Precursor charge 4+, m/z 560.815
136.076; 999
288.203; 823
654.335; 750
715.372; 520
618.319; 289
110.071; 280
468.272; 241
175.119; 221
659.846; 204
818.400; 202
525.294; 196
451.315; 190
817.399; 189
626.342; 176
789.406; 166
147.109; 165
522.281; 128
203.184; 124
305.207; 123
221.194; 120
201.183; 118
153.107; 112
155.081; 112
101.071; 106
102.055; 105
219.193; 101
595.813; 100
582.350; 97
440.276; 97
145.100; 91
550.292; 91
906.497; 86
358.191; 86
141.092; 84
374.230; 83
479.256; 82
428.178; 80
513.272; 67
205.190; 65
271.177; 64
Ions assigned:
- y1 +K(itraq8), 451.32
- y2 +M, 582.35
- b1 +(itraq8)-C(pam), 479.26
- b2 +A, 550.29
- b6, 906.50
- b7++ +H, 522.28
- b8++ +F, 595.81
- b9++ +Q, 659.85
- b7-H2O++, 513.27
- immonium Q, 101.07
- immonium H, 110.07
Call: (itraq8)-C(pam)AVGVTHFQLVQMK(itraq8), 90%
Mods: an iTRAQ 8-plex tag on the N-terminus, propionamide on C1 and an iTRAQ 8-plex tag on K14
Elemental formula: C86[13C]14H166N26[15N]2O25S2
Calculated monoisotopic mass: 2239.2431 Da
Intensity explained: 18%
Bonds covered: 8 of 13

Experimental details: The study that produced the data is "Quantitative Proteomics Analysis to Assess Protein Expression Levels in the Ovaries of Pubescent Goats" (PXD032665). organism=Capra hircus. Sample conditions: strain: Anhui white goat; material: ovary; itraq mix: prepubertal and pubertal ovaries. The digesting enzyme was trypsin. Which instrument? Q Exactive HF.